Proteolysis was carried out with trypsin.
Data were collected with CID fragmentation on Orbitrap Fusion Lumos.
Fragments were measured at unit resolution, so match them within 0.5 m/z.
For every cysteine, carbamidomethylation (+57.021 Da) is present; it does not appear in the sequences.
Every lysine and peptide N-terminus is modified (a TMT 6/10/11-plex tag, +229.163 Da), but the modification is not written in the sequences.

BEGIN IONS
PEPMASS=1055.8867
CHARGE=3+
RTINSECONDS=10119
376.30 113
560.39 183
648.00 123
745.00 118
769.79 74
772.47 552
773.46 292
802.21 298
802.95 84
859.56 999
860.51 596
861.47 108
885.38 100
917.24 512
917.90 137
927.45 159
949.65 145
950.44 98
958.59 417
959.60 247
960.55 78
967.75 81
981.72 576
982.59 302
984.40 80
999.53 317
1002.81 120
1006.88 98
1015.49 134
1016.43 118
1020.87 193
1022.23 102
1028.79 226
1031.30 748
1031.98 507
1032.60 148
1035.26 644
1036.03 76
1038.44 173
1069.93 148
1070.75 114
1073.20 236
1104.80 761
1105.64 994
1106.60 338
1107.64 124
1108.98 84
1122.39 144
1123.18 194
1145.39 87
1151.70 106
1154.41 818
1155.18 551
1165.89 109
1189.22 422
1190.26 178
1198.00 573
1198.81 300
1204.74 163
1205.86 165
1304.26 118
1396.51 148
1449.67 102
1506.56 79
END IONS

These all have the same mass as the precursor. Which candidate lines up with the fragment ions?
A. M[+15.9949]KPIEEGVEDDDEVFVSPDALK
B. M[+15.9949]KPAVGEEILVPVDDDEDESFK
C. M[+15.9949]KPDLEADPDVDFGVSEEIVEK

A fits best. For the b and y ions, the match counts are 16 for A, 1 for B and 2 for C.

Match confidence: 99%
Matched peaks:
376.30	y1
560.39	y3
772.47	y5
958.59	y7
1105.64	y8
1204.74	y9
802.21	b10++
917.24	b12++
981.72	b13++
1031.30	b14++
1104.80	b15++
1154.41	b16++
1198.00	b17++
1022.23	b14-H2O++
859.56	y6 or b11++
773.46	y5 isotope
959.60	y7 isotope
1106.60	y8 isotope